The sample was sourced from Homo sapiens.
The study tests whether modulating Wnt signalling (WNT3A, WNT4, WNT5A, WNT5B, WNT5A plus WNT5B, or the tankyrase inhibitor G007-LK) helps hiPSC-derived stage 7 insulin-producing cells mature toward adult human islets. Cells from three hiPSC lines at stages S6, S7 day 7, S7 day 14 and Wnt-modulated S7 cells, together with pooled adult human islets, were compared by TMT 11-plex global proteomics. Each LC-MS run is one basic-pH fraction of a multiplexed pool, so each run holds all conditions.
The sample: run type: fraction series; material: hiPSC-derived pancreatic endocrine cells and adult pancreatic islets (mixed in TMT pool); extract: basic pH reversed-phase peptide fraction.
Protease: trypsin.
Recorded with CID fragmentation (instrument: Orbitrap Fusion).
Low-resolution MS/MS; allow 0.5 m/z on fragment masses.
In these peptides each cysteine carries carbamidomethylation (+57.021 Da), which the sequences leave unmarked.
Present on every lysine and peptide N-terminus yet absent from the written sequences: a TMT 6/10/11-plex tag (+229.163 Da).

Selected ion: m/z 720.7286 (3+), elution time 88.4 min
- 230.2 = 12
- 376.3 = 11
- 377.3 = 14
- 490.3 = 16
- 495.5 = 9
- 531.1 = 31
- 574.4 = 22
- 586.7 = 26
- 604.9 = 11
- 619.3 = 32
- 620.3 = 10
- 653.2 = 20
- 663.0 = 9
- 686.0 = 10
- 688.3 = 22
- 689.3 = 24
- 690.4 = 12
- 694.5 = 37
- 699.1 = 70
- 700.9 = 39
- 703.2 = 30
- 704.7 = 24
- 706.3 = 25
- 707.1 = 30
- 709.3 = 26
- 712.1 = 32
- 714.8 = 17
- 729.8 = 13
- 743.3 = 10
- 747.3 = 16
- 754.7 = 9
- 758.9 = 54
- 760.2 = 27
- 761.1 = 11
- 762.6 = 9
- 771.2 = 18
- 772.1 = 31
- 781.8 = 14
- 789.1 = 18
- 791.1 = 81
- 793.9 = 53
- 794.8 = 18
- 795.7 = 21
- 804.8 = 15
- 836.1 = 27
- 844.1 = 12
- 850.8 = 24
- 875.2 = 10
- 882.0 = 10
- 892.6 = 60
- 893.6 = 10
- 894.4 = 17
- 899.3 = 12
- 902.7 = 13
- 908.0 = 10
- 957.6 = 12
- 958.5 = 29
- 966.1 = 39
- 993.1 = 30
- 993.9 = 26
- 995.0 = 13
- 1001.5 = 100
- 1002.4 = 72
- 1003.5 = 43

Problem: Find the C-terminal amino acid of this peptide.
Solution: Arginine, symbol R.

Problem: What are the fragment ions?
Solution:
- 574.4: y5
- 703.2: y6
- 760.2: y7
- 771.2: y14++
- 836.1: y15++
- 892.6: y16++
- 377.3: b1
- 490.3: b2
- 619.3: b3
- 747.3: b4
- 875.2: b5
- 700.9: b10++
- 793.9: b12++
- 743.3: y7-NH3
- 714.8: precursor-H2O+++
- 620.3: b3 M+1
- 761.1: y7 M+1

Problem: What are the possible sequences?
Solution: FLEQQNAALRGELSQAR 0.99

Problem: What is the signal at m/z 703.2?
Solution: The signal at m/z 703.2 is annotated y6: the last 6 residues (ELSQAR), charge 1+.

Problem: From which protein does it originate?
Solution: Peripherin (PRPH, P41219), residues 117 to 133.

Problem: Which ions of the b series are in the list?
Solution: b1, b2, b3, b4, b5, b10 and b12.

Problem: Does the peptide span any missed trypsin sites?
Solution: 1 altogether: after R10.